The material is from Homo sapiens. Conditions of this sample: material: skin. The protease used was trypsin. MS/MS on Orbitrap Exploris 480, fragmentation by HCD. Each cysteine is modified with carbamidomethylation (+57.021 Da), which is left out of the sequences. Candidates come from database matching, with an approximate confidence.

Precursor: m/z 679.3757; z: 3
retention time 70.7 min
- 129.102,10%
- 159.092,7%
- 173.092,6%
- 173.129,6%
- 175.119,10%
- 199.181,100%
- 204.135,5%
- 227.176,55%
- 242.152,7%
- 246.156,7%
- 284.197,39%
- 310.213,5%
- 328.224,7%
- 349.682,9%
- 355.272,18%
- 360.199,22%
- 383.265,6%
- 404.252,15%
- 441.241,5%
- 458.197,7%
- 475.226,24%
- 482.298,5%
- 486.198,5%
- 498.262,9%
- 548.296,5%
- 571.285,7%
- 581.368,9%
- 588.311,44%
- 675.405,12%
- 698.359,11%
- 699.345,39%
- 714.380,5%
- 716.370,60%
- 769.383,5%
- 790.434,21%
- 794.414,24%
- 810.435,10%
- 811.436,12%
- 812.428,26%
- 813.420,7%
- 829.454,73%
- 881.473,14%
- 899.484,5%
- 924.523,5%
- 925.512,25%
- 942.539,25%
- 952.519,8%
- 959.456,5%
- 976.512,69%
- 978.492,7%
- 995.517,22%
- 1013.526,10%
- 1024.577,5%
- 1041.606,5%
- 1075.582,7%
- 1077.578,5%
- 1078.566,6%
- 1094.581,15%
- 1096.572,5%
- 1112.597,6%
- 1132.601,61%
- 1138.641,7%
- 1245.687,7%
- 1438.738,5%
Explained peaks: no ion series assigned
Sequence: no reliable match
Observed mass: 2035.105 Da